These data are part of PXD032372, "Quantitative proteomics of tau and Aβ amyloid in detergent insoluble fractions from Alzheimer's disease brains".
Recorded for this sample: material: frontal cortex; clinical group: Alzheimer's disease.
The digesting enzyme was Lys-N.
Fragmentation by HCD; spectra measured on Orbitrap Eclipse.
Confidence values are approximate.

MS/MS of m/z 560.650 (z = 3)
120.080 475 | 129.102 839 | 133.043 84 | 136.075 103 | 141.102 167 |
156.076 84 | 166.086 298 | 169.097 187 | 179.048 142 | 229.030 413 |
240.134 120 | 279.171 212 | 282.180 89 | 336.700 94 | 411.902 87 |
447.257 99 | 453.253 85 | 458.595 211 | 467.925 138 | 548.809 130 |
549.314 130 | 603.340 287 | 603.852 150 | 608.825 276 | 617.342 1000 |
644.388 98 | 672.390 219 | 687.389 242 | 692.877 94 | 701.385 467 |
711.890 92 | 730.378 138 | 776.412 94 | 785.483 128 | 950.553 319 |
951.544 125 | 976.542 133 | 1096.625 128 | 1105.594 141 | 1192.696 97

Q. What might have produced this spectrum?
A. KEMVELPLRHPALF
Posterior probability: 0.99

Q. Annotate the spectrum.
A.
| m/z | ion |
|---|---|
| 120.080 | imm F |
| 141.102 | int. PA-28 |
| 166.086 | y1 |
| 169.097 | int. PA |
| 240.134 | b2-18 |
| 279.171 | y2 |
| 282.180 | int. PAL |
| 447.257 | y4 |
| 548.809 | b9^2+ |
| 549.314 | b9^2+ isotope |
| 608.825 | b10-17^2+ |
| 617.342 | b10^2+ |
| 672.390 | int. PLRHPA |
| 692.877 | b12-17^2+ |
| 701.385 | b12^2+ |
| 711.890 | y12^2+ |
| 730.378 | b6 |
| 776.412 | y13^2+ |
| 950.553 | y8 |
| 1096.625 | b9 |
| 1192.696 | y10 |

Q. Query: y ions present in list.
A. y1, y2, y4, y8, y10, y12 and y13.

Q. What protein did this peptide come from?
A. Transitional endoplasmic reticulum ATPase (VCP, P55072), residues 217 to 230.

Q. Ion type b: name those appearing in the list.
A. b6, b9, b10 and b12.